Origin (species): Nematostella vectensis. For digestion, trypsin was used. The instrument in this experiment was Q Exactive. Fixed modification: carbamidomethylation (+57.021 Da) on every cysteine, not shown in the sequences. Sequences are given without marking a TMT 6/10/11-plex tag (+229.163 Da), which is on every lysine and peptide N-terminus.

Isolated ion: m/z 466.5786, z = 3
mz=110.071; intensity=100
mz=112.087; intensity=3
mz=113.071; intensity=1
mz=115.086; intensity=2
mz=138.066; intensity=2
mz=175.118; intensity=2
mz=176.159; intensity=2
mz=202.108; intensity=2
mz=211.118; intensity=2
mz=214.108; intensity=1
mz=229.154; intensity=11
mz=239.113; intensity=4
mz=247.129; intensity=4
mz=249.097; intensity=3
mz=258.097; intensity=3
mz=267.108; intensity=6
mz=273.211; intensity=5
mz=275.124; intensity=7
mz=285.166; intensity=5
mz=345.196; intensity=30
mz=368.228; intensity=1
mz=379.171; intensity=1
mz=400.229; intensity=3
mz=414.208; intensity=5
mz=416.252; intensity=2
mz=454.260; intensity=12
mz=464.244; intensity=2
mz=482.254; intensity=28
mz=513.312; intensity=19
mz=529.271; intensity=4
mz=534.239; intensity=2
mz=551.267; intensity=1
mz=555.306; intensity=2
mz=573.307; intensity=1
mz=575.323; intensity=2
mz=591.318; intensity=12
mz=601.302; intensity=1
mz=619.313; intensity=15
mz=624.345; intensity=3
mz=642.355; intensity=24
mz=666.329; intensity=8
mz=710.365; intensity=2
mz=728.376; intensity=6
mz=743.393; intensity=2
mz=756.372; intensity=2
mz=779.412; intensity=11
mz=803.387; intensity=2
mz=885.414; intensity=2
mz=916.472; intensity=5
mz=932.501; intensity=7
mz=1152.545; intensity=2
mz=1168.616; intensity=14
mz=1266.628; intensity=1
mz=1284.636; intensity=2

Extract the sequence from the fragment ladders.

Since the precursor at m/z 466.5786 has charge 3+, its neutral mass is 1396.714 Da.

y series, read from the C-terminus, beginning at water plus a proton (19.018):
y2 229.154: +210.136 = possibly L/I + P (order not shown)
y(n) 513.312: +284.158 = possibly Q + R (order not shown)
y(n) 642.355: +129.043 = E
y(n) 779.412: +137.057 = H
y(n) 916.472: +137.060 = H
What remains between the final y ion and the whole peptide (MH+)? 481.25 = possibly D + H, after taking off the terminal +229.16 (order not shown)

b series read N-terminus first; origin at a proton (1.007):
b1 345.196: +344.189 = D with the terminal +229.16
b2 482.254: +137.058 = H
b3 619.313: +137.059 = H
b4 756.372: +137.059 = H
b5 885.414: +129.042 = E
b(n) 1266.628: +381.214 = an unresolved gap
MH+ minus water minus the last b ion: 113.08 = L/I

Across the two ladders, b 1266.628 to the complement of y 229.154: 97.05 = P

What the steps support is DHHHE(284.158 Da)PL; they leave the rest open. Any L could be I.

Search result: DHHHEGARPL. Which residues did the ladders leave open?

- GAR: calculated 284.160, observed 284.158
Total: 1396.716 Da calculated, 1396.714 Da from the precursor.

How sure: 99%
Fragment ions:
m/z 110.071: imm(H)
m/z 345.196: b1
m/z 482.254: b2
m/z 642.355: y6
m/z 513.312: y5
m/z 619.313: b3
m/z 454.260: a2
m/z 591.318: a3
m/z 779.412: y7
m/z 229.154: y2
m/z 275.124: int HH
m/z 267.108: int HE
m/z 728.376: a4
m/z 285.166: int GAR
m/z 916.472: y8
m/z 414.208: int EGAR
m/z 239.113: int HE-CO
m/z 247.129: int HH-CO
m/z 249.097: int HE-H2O
m/z 624.345: y6-H2O
m/z 112.087: imm(R-NH3)
m/z 1152.545: b8-NH3
m/z 464.244: b2-H2O
m/z 756.372: b4
m/z 885.414: b5
m/z 601.302: b3-H2O
m/z 368.228: y3-NH3
m/z 1266.628: b9